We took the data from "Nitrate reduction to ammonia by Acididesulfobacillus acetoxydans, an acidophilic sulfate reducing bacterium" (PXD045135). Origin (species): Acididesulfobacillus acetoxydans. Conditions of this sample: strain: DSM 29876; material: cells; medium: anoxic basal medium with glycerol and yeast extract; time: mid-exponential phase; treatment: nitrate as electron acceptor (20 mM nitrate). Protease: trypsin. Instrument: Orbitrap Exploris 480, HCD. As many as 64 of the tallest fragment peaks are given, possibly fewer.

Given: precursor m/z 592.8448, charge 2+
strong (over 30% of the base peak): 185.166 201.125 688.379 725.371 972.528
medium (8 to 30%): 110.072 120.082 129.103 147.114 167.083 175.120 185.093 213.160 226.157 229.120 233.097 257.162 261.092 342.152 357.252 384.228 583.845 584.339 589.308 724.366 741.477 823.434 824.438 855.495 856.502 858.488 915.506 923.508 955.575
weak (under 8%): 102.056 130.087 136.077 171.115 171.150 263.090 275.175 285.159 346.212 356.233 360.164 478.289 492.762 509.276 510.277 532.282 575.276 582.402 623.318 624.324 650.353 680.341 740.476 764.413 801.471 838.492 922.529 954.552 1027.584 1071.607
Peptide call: IVGGGIVGTNAAR
Estimated confidence: 99%
Error: +6.5 ppm
Matched intensity: 38%
Bonds covered: 9 of 12
Protein match: Alanine dehydrogenase (DEACI_2540, A0A8S0WGR0)
Protein positions: 172-184
Observed mass: 1183.675 Da
Specificity: one end was not made by the enzyme
Peak annotations:
  972.528 y11
  185.166 a2
  688.379 y7
  583.845 precursor-H2O++
  589.308 y6
  213.160 b2
  915.506 y10
  384.228 b5
  584.339 precursor-NH3++
  175.120 y1
  858.488 y9
  285.159 GGGI internal
  356.233 a5
  1071.607 y12
  532.282 y5
  801.471 y8